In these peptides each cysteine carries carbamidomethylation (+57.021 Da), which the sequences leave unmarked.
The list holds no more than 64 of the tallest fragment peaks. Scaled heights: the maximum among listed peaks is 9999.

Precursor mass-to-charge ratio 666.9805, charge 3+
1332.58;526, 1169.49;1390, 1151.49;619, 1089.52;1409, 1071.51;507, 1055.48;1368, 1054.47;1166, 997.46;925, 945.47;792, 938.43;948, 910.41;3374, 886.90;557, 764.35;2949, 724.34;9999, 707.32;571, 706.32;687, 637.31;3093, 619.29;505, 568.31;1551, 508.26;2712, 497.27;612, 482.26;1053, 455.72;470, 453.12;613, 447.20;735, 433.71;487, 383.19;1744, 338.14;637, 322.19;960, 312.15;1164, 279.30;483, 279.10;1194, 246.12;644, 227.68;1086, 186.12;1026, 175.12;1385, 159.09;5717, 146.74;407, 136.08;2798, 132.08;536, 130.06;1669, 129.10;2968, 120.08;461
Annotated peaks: 175.12 is y1 +R, 322.19 is y2 +F, 508.26 is y3 +W, 637.31 is y4 +E, 724.34 is y5 +S, 910.41 is y6 +W, 455.72 is y6 2+, 997.46 is y7 +S, 1054.47 is y8 +G, 1169.49 is y9 +D, 1332.58 is y10 +Y, 186.12 is b2 +GK, 497.27 is b5 +PDV, 568.31 is b6 +A, 945.47 is b9 +VYD, 1089.52 is b11 +GS, 246.12 is y3-NH3 2+, 619.29 is y4-H2O, 706.32 is y5-H2O, 707.32 is y5-NH3, 447.20 is y6-NH3 2+, 1151.49 is y9-H2O, 1071.51 is b11-H2O, 279.10 is int. YD, 312.15 is int. PDV, 383.19 is int. PDVA, 482.26 is int. PDVAV, 120.08 is imm F, 136.08 is imm Y, 159.09 is imm W, 1055.48 is y8 isotope
Match: GKPDVAVYDGSWSEWFR
Match confidence: almost certain, 99%
PTMs: none
Calculated mass: 1997.9272 Da
Precursor error: -3.8 ppm
Share of listed intensity explained: 79%
Bonds covered: 13 of 16
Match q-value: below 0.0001
Peptide ends: one end was not made by the enzyme

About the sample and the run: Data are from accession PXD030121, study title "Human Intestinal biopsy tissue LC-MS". Taxon: Homo sapiens. Sample conditions: material: colon biopsy tissue; clinical group: severe ulcerative colitis; treatment: none (no infliximab history). The sample was digested using trypsin. Spectra from Orbitrap Exploris 480, fragmentation method HCD.